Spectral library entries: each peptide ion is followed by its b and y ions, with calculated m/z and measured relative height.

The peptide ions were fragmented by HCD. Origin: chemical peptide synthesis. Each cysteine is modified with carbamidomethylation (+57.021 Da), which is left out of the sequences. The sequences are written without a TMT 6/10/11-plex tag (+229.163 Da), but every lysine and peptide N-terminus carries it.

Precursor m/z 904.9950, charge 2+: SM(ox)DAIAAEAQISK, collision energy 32
#1 {317.202, 27} <b1>
#2 {376.276, 69} <y1>
#3 {463.308, 100} <y2>
#4 {464.238, 11} <b2>
#5 {576.392, 43} <y3>
#6 {579.265, 78} <b3>
#7 {650.302, 27} <b4>
#8 {704.450, 26} <y4>
#9 {763.386, 41} <b5>
#10 {775.488, 54} <y5>
#11 {834.423, 26} <b6>
#12 {975.567, 36} <y7>
#13 {1034.503, 14} <b8>
#14 {1046.604, 56} <y8>
#15 {1105.540, 7} <b9>
#16 {1159.688, 15} <y9>
#17 {1230.725, 39} <y10>
#18 {1233.598, 9} <b10>
#19 {1345.752, 6} <y11>
#20 {1346.682, 8} <b11>

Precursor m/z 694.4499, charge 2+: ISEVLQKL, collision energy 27
#1 {343.254, 63} <b1>
#2 {430.286, 11} <b2>
#3 {489.360, 19} <y2>
#4 {559.329, 28} <b3>
#5 {617.418, 24} <y3>
#6 {628.903, 100} <b7²⁺>
#7 {658.397, 29} <b4>
#8 {730.502, 21} <y4>
#9 {771.481, 14} <b5>
#10 {829.571, 17} <y5>
#11 {899.540, 9} <b6>
#12 {958.613, 6} <y6>
#13 {1045.646, 34} <y7>

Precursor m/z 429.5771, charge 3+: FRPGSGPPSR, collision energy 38
#1 {175.119, 39} <y1>
#2 {228.632, 12} <y4²⁺>
#3 {257.143, 1} <y5²⁺>
#4 {262.151, 2} <y2>
#5 {267.173, 16} <b2²⁺>
#6 {344.211, 2} <b4²⁺>
#7 {359.204, 26} <y3>
#8 {377.239, 9} <b1>
#9 {377.696, 5} <y8²⁺>
#10 {387.727, 3} <b5²⁺>
#11 {416.237, 100} <b6²⁺>
#12 {455.746, 5} <y9²⁺>
#13 {456.257, 23} <y4>
#14 {464.764, 21} <b7²⁺>
#15 {513.278, 24} <y5>
#16 {533.340, 2} <b2>
#17 {556.806, 15} <b9²⁺>
#18 {600.310, 12} <y6>
#19 {657.331, 11} <y7>
#20 {754.384, 21} <y8>
#21 {831.467, 2} <b6>

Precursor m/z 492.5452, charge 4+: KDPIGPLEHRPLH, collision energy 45
#1 {156.077, 45} <y1>
#2 {269.161, 4} <y2>
#3 {294.218, 6} <b1²⁺>
#4 {330.190, 3} <y5²⁺>
#5 {351.731, 100} <b2²⁺>
#6 {366.214, 7} <y3>
#7 {400.258, 19} <b3²⁺>
#8 {456.800, 12} <b4²⁺>
#9 {485.310, 31} <b5²⁺>
#10 {522.315, 11} <y4>
#11 {533.837, 3} <b6²⁺>
#12 {587.428, 2} <b1>
#13 {590.379, 3} <b7²⁺>
#14 {654.900, 2} <b8²⁺>
#15 {659.374, 11} <y5>
#16 {702.455, 6} <b2>
#17 {788.416, 6} <y6>
#18 {901.500, 4} <y7>
#19 {969.613, 1} <b5>
#20 {998.553, 2} <y8>
#21 {1055.574, 3} <y9>

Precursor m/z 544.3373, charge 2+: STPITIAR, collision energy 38
#1 {175.119, 100} <y1>
#2 {246.156, 9} <y2>
#3 {287.190, 2} <y5²⁺>
#4 {317.202, 28} <b1>
#5 {335.716, 2} <y6²⁺>
#6 {359.240, 5} <y3>
#7 {418.250, 41} <b2>
#8 {460.288, 6} <y4>
#9 {515.303, 1} <b3>
#10 {573.372, 2} <y5>
#11 {628.387, 28} <b4>
#12 {670.425, 28} <y6>
#13 {729.434, 46} <b5>
#14 {771.472, 10} <y7>
#15 {842.518, 13} <b6>
#16 {913.556, 12} <b7>

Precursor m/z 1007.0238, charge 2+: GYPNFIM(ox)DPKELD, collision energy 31
#1 {287.192, 8} <b1>
#2 {450.255, 37} <b2>
#3 {547.308, 1} <b3>
#4 {661.351, 7} <b4>
#5 {733.429, 1} <y4>
#6 {782.400, 3} <y11²⁺>
#7 {808.419, 7} <b5>
#8 {819.442, 3} <b10²⁺>
#9 {830.482, 100} <y5>
#10 {863.932, 2} <y12²⁺>
#11 {883.963, 9} <b11²⁺>
#12 {921.503, 8} <b6>
#13 {940.505, 9} <b12²⁺>
#14 {945.509, 4} <y6>
#15 {1068.539, 1} <b7>
#16 {1092.544, 3} <y7>
#17 {1183.566, 20} <b8>
#18 {1205.629, 2} <y8>
#19 {1563.793, 2} <y11>

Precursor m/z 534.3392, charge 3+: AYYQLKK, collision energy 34
#1 {301.207, 88} <b1>
#2 {367.270, 25} <y2²⁺>
#3 {376.276, 97} <y1>
#4 {423.812, 17} <y3²⁺>
#5 {464.271, 44} <b2>
#6 {487.842, 28} <y4²⁺>
#7 {569.373, 63} <y5²⁺>
#8 {613.371, 58} <b6²⁺>
#9 {627.334, 26} <b3>
#10 {650.905, 100} <y6²⁺>
#11 {733.534, 14} <y2>
#12 {755.393, 22} <b4>
#13 {868.477, 16} <b5>

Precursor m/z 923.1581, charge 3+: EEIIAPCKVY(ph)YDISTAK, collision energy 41
#1 {359.213, 32} <b1>
#2 {376.276, 47} <y1>
#3 {447.313, 21} <y2>
#4 {488.255, 100} <b2>
#5 {548.361, 13} <y3>
#6 {601.339, 72} <b3>
#7 {635.393, 22} <y4>
#8 {700.405, 8} <b8²⁺>
#9 {714.424, 56} <b4>
#10 {748.477, 25} <y5>
#11 {749.939, 8} <b9²⁺>
#12 {785.461, 41} <b5>
#13 {863.504, 10} <y6>
#14 {1010.499, 5} <b12²⁺>
#15 {1026.567, 8} <y7>
#16 {1027.525, 5} <y13²⁺>
#17 {1269.597, 6} <y8>

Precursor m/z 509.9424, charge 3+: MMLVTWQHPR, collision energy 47
#1 {175.119, 27} <y1>
#2 {205.119, 2} <y3²⁺>
#3 {272.172, 39} <y2>
#4 {361.211, 82} <b1>
#5 {409.231, 14} <y3>
#6 {492.251, 100} <b2>
#7 {537.289, 14} <y4>
#8 {605.335, 46} <b3>
#9 {704.404, 10} <b4>
#10 {723.369, 8} <y5>
#11 {805.451, 2} <b5>
#12 {824.416, 7} <y6>

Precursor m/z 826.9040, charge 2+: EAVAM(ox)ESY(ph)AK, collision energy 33
#1 {359.213, 75} <b1>
#2 {376.276, 50} <y1>
#3 {430.250, 74} <b2>
#4 {447.313, 26} <y2>
#5 {527.230, 1} <y6²⁺>
#6 {529.318, 100} <b3>
#7 {562.748, 3} <y7²⁺>
#8 {600.355, 60} <b4>
#9 {647.801, 2} <y9²⁺>
#10 {690.343, 15} <y3>
#11 {747.391, 16} <b5>
#12 {777.375, 49} <y4>
#13 {876.433, 15} <b6>
#14 {906.417, 10} <y5>
#15 {963.465, 5} <b7>
#16 {1053.453, 11} <y6>
#17 {1124.490, 27} <y7>
#18 {1223.558, 7} <y8>
#19 {1277.532, 6} <b9>
#20 {1294.595, 13} <y9>

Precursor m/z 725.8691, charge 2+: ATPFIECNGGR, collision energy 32
#1 {175.119, 22} <y1>
#2 {232.140, 1} <y2>
#3 {289.162, 8} <y3>
#4 {301.207, 61} <b1>
#5 {402.255, 75} <b2>
#6 {403.205, 5} <y4>
#7 {525.245, 4} <y9²⁺>
#8 {563.235, 32} <y5>
#9 {575.769, 3} <y10²⁺>
#10 {646.376, 30} <b4>
#11 {692.278, 11} <y6>
#12 {759.460, 25} <b5>
#13 {805.362, 10} <y7>
#14 {888.503, 30} <b6>
#15 {952.431, 9} <y8>
#16 {1048.533, 6} <b7>
#17 {1049.483, 100} <y9>
#18 {1150.531, 34} <y10>
#19 {1162.576, 6} <b8>
#20 {1219.598, 3} <b9>
#21 {1276.619, 13} <b10>

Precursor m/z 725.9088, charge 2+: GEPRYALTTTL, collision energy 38
#1 {132.102, 8} <y1>
#2 {233.150, 45} <y2>
#3 {287.192, 13} <b1>
#4 {334.197, 4} <y3>
#5 {416.234, 100} <b2>
#6 {416.729, 10} <b5²⁺>
#7 {435.245, 3} <y4>
#8 {452.248, 12} <b6²⁺>
#9 {508.790, 18} <b7²⁺>
#10 {513.287, 3} <b3>
#11 {559.314, 29} <b8²⁺>
#12 {609.838, 36} <b9²⁺>
#13 {660.361, 42} <b10²⁺>
#14 {1016.573, 7} <b7>
#15 {1035.583, 80} <y9>
#16 {1117.620, 7} <b8>
#17 {1164.626, 3} <y10>
#18 {1218.668, 4} <b9>
#19 {1319.716, 3} <b10>

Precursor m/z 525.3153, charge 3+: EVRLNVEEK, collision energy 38
#1 {307.695, 31} <b3²⁺>
#2 {359.213, 46} <b1>
#3 {376.276, 77} <y1>
#4 {421.258, 19} <b5²⁺>
#5 {458.281, 23} <b2>
#6 {470.793, 4} <b6²⁺>
#7 {505.318, 100} <y2>
#8 {535.314, 23} <b7²⁺>
#9 {599.835, 15} <b8²⁺>
#10 {608.367, 46} <y8²⁺>
#11 {614.382, 4} <b3>
#12 {634.361, 81} <y3>
#13 {733.429, 19} <y4>
#14 {847.472, 8} <y5>
#15 {960.556, 8} <y6>

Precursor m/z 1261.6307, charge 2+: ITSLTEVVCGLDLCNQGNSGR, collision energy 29
#1 {175.119, 12} <y1>
#2 {232.140, 7} <y2>
#3 {319.172, 8} <y3>
#4 {343.254, 61} <b1>
#5 {433.215, 5} <y4>
#6 {444.302, 26} <b2>
#7 {490.237, 13} <y5>
#8 {531.334, 29} <b3>
#9 {618.295, 10} <y6>
#10 {644.418, 40} <b4>
#11 {732.338, 13} <y7>
#12 {745.466, 39} <b5>
#13 {874.508, 62} <b6>
#14 {892.369, 20} <y8>
#15 {973.577, 78} <b7>
#16 {1005.453, 100} <y9>
#17 {1072.645, 58} <b8>
#18 {1120.480, 32} <y10>
#19 {1232.676, 32} <b9>
#20 {1289.697, 11} <b10>
#21 {1290.586, 35} <y12>
#22 {1402.781, 19} <b11>
#23 {1450.616, 51} <y13>
#24 {1517.808, 45} <b12>
#25 {1549.685, 42} <y14>
#26 {1630.892, 11} <b13>
#27 {1648.753, 24} <y15>
#28 {1777.796, 13} <y16>
#29 {1790.923, 5} <b14>
#30 {1878.843, 22} <y17>